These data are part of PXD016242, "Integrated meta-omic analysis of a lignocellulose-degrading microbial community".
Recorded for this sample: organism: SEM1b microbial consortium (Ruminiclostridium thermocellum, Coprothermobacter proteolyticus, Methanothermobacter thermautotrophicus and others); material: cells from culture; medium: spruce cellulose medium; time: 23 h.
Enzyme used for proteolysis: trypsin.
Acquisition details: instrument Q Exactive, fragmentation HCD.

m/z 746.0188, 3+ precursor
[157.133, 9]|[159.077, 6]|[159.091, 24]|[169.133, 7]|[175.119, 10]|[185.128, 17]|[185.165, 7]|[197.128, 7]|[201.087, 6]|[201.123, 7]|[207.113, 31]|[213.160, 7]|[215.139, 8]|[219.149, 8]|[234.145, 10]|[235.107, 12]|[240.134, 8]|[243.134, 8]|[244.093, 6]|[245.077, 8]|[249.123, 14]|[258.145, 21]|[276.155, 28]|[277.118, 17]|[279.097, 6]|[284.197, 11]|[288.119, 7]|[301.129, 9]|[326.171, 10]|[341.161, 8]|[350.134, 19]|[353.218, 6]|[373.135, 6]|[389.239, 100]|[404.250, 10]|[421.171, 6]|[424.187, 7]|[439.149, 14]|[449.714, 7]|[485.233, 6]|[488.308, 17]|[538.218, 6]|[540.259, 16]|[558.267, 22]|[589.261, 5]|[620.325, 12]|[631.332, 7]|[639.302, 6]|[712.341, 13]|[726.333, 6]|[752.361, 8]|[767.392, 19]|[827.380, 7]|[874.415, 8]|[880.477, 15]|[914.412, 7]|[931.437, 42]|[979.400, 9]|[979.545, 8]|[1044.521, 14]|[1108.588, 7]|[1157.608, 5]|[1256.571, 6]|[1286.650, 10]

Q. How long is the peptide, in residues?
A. 20 amino acid residues.

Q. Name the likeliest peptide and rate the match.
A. AYDASVQDELAFVTSC[Trioxidation]VLEK (confidence 0.90)

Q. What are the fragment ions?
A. 207.11 is a2+ | 235.11 is b2+ | 258.15 is y2-H2O+ | 276.16 is y2+ | 350.13 is b3+ | 373.14 is QDE internal | 389.24 is y3+ | 421.17 is b4+ | 439.15 is VTSC[Trioxidation] internal | 488.31 is y4+ | 589.26 is b6-H2O+ | 639.30 is y5+ | 726.33 is y6+ | 827.38 is y7+ | 979.40 is b9+

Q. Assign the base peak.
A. The peak at m/z 389.239 comes from y3+, that is, the last 3 residues (LEK), charge 1+.

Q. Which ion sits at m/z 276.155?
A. mz=276.155; ion=y2+; description=the last 2 residues (EK), charge 1+